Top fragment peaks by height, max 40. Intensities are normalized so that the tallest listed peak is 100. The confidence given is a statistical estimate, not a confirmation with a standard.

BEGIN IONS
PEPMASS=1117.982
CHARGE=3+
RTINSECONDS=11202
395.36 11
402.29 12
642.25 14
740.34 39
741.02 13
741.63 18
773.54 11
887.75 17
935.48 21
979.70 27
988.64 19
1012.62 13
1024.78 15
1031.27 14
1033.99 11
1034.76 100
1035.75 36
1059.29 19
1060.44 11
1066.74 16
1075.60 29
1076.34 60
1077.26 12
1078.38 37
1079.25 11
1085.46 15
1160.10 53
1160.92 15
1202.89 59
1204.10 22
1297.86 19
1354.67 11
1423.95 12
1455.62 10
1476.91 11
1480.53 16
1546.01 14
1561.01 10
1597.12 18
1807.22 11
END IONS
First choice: [TMT6plex]-LSVIPPVVPAPPAEPLPLYLATM[Oxidation]PLQLNR
Estimated confidence: strong, 90%
Not ruled out: none in contention
PTMs: a TMT 6/10/11-plex tag on the N-terminus and oxidation on M23
Elemental formula: C155[13C]4H260N35[15N]O40S
Intensity explained: 54%
Precursor neutral mass: 3350.924 Da
Order taken from the database: L1-V7, P9-A10, P11-E14, P15-L16, P17-A21, P24-Q26, L27-R29
Peak assignments: y3 at 402.29 | y6 at 740.34 | y13^2 at 773.54 | y7 at 887.75 | b7 at 935.48 | y8 at 988.64 | b8 at 1034.76 | b8 13C at 1035.75 | y19-H2O^2 at 1066.74 | y19^2 at 1075.60 | y21^2 at 1160.10 | b10 at 1202.89 | b23-H2O^2 at 1297.86 | y13 at 1546.01 | b14 at 1597.12 | b16 at 1807.22

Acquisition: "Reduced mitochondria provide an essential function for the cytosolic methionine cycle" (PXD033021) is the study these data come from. Species sampled: Paratrimastix pyriformis. Sample details: material: cells; tmt channels: differential centrifugation subcellular fractions (LOPIT). Cleaved with trypsin. Precursors were fragmented using CID; instrument: Orbitrap Fusion. The fragment scans are low resolution (about ±0.5 m/z).